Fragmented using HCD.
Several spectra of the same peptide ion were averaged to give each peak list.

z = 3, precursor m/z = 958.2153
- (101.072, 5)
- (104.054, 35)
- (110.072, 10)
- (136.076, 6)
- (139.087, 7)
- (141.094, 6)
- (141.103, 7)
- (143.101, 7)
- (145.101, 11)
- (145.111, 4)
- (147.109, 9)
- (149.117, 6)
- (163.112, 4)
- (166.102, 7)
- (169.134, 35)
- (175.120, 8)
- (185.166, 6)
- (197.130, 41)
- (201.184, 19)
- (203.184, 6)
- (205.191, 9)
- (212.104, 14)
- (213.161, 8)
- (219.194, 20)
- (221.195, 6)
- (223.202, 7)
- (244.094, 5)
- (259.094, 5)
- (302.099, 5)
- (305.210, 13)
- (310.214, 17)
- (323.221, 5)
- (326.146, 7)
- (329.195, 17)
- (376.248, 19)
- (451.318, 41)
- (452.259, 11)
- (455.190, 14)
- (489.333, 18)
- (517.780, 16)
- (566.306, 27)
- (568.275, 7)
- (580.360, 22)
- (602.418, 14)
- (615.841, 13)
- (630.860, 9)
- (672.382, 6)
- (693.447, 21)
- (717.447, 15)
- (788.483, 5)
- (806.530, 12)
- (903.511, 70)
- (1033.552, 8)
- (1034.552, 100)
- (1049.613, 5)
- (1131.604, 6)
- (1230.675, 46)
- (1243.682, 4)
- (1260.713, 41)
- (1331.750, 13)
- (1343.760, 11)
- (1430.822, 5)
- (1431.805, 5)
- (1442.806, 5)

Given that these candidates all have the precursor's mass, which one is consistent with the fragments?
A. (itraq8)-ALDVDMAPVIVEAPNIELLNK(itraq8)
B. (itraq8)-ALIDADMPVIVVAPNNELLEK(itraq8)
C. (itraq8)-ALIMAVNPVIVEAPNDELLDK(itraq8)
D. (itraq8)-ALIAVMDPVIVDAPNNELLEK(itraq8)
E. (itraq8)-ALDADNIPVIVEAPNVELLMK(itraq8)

Answer: B

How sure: 99%
What each peak is:
* 451.32 = y1+
* 580.36 = y2+
* 693.45 = y3+
* 806.53 = y4+
* 1049.61 = y6+
* 1260.71 = y8+
* 630.86 = y8++
* 1331.75 = y9+
* 1430.82 = y10+
* 376.25 = b1+
* 489.33 = b2+
* 602.42 = b3+
* 717.45 = b4+
* 788.48 = b5+
* 903.51 = b6+
* 1034.55 = b7+
* 1131.60 = b8+
* 1230.68 = b9+
* 1343.76 = b10+
* 1243.68 = y8-NH3+
* 169.13 = internal-PV-CO
* 185.17 = internal-VI-CO
* 197.13 = internal-PV
* 212.10 = internal-PN
* 213.16 = internal-VI
* 244.09 = internal-NE
* 302.10 = internal-DAD
* 310.21 = internal-PVI
* 326.15 = internal-PNN
* 455.19 = internal-PNNE
* 568.28 = internal-PNNEL
* 104.05 = immonium M
* 305.21 = whole tag
* 1431.81 = y10+ isotope